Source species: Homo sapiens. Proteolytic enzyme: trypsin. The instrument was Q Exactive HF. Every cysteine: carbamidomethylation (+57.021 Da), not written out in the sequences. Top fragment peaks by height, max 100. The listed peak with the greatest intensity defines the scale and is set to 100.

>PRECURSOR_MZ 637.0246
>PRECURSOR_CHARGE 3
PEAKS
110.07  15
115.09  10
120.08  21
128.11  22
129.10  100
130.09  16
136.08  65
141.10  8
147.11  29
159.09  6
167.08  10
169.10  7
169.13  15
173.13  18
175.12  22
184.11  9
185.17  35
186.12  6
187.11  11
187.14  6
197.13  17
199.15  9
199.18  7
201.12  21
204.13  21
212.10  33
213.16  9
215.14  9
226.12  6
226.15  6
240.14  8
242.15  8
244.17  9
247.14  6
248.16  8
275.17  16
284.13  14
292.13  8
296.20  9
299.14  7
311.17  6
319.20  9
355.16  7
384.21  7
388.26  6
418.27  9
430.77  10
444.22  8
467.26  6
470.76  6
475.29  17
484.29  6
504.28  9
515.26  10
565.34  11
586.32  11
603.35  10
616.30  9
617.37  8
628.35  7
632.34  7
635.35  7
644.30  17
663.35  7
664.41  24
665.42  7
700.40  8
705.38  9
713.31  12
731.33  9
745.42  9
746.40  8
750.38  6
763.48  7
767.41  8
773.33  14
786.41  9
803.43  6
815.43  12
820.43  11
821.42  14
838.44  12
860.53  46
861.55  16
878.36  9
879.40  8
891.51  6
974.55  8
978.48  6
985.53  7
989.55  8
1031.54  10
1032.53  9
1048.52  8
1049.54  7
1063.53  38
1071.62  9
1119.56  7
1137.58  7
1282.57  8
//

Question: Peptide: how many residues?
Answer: It contains 18 residues.

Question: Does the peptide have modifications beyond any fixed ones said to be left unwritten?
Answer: Modifications to report: none.

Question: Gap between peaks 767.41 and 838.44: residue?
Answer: It works out to 71.03, which fits alanine (A) (residue mass 71.04).

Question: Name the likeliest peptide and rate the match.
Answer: {"QKLNPADAPNPVVFVATK": "99%"}

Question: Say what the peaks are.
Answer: 120.08 = b2-18^2 | 129.10 = y1-18 | 130.09 = y1-17 | 147.11 = y1 | 201.12 = y4-17^2 | 240.14 = b2-17 | 248.16 = y2 | 284.13 = internal PAD | 296.20 = internal PVV | 311.17 = internal NPV | 319.20 = y3 | 355.16 = internal PADA | 384.21 = b7^2 | 418.27 = y4 | 430.77 = y8^2 | 467.26 = b4-17 | 484.29 = b4 | 565.34 = y5 | 635.35 = b6-17 | 664.41 = y6 | 746.40 = b14^2 | 750.38 = b7-17 | 763.48 = y7 | 767.41 = b7 | 820.43 = b8-18 | 821.42 = b8-17 | 838.44 = b8 | 860.53 = y8 | 974.55 = y9 | 1031.54 = b10-18 | 1032.53 = b10-17 | 1049.54 = b10 | 1071.62 = y10

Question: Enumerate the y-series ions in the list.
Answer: y1, y2, y3, y4, y5, y6, y7, y8, y9 and y10.